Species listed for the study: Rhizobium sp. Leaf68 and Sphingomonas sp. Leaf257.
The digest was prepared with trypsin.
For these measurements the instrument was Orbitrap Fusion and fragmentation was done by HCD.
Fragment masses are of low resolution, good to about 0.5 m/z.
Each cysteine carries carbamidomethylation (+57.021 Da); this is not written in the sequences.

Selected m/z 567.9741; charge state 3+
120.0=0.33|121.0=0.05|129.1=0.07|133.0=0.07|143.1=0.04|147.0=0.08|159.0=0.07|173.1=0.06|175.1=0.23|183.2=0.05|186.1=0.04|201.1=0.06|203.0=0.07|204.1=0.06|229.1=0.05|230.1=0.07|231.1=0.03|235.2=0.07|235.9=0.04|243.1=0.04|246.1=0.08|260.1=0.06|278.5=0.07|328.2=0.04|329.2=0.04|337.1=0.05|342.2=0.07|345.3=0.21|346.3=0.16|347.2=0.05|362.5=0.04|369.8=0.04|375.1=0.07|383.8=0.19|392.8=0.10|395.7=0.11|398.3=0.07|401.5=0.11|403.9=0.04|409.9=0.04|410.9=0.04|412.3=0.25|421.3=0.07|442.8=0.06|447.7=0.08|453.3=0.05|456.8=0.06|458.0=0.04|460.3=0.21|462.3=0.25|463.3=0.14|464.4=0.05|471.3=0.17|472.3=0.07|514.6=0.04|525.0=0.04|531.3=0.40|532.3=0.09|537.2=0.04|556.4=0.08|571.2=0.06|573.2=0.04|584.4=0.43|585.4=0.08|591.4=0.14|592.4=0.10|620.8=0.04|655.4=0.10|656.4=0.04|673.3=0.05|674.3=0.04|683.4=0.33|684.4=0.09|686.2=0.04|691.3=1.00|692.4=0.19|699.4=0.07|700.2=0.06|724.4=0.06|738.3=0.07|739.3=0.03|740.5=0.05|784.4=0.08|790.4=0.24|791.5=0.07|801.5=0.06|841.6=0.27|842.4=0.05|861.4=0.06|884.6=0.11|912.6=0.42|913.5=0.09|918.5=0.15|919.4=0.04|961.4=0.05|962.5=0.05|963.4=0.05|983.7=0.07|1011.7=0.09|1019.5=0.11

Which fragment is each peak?
y1	175.1
y2	246.1
y3	345.3
y4	460.3
y5	531.3
y6	691.3
y7	790.4
y7 2+	395.7
y8	861.4
y9	918.5
y10	1019.5
b4	471.3
b5	584.4
b6	683.4
b7	784.4
b7 2+	392.8
b8	841.6
b8 2+	421.3
b9	912.6
b9 2+	456.8
b10	1011.7
y2-NH3	229.1
y3-NH3	328.2
b4-H2O	453.3
b8-H2O 2+	412.3
a6	655.4
b4 13C	472.3
y5 13C	532.3
b5 13C	585.4
b6 13C	684.4
y6 13C	692.4
y7 13C	791.5
b8 13C	842.4
b9 13C	913.5
y9 13C	919.4

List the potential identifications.
RLNSLVTGAVCADVAR
Certainty: near certain
Other possibilities: none found

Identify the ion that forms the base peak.
m/z: 691.3 | Ion: y6 | Description: the last 6 residues (CADVAR), charge 1+

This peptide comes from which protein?
Ribonuclease 3 (rnc, A0A147HZU6, Sphingomonas sanguinis), residues 70 to 85.

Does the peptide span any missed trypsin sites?
1 (after R1).